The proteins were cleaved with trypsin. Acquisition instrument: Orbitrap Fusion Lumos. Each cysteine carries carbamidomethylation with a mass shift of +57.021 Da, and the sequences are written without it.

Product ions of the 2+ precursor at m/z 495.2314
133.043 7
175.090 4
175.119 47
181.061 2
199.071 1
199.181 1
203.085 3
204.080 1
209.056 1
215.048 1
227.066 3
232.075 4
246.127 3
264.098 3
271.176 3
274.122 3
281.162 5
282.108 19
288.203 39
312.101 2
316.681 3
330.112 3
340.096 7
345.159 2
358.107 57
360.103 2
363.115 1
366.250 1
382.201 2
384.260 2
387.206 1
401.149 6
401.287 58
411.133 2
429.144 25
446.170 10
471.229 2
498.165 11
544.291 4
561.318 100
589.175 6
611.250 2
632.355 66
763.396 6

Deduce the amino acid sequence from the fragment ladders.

The precursor ion (m/z 495.2314, charge 2+) has a neutral mass of 988.448 Da.

y series, reading in from the C-terminus, initial value water plus a proton (19.018):
y1 175.119: +156.101 = R
y2 288.203: +113.084 = L/I
y3 401.287: +113.084 = L/I
y4 561.318: +160.031 = C(+57.02)
y5 632.355: +71.037 = A
y6 763.396: +131.041 = M
Last y ion to MH+: 226.06 = a gap of unknown composition

b series, read from the N-terminus, beginning at a proton (1.007):
b? 227.066: +226.059 = a gap of unknown composition
b? 358.107: +131.041 = M
b? 429.144: +71.037 = A
b? 589.175: +160.031 = C(+57.02)
End of the b ladder to MH+ - H2O: 382.27 = a gap of unknown composition

The steps fix (226.059 Da)MACLLR, where a mass stands for residues that they leave open. L stands for leucine or isoleucine, which have the same mass.

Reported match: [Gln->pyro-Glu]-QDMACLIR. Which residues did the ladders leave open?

The gap of 226.059 is [Gln->pyro-Glu]-QD, calculated 226.059.
The whole peptide comes to 988.447 Da, against 988.448 measured.

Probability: 99%
Marked peaks:
- 175.119: y1
- 288.203: y2
- 401.287: y3
- 561.318: y4
- 281.162: y4 2+
- 632.355: y5
- 316.681: y5 2+
- 763.396: y6
- 382.201: y6 2+
- 227.066: b2
- 358.107: b3
- 429.144: b4
- 589.175: b5
- 271.176: y2-NH3
- 384.260: y3-NH3
- 544.291: y4-NH3
- 209.056: b2-H2O
- 340.096: b3-H2O
- 411.133: b4-H2O
- 199.071: a2
- 330.112: a3
- 401.149: a4
- 175.090: internal-MA-CO
- 203.085: internal-MA
- 204.080: internal-AC-CO
- 232.075: internal-AC
- 246.127: internal-CL-CO
- 274.122: internal-CL
- 345.159: internal-ACL
- 363.115: internal-MAC
- 387.206: internal-CLI
- 133.043: Imm-C(cam)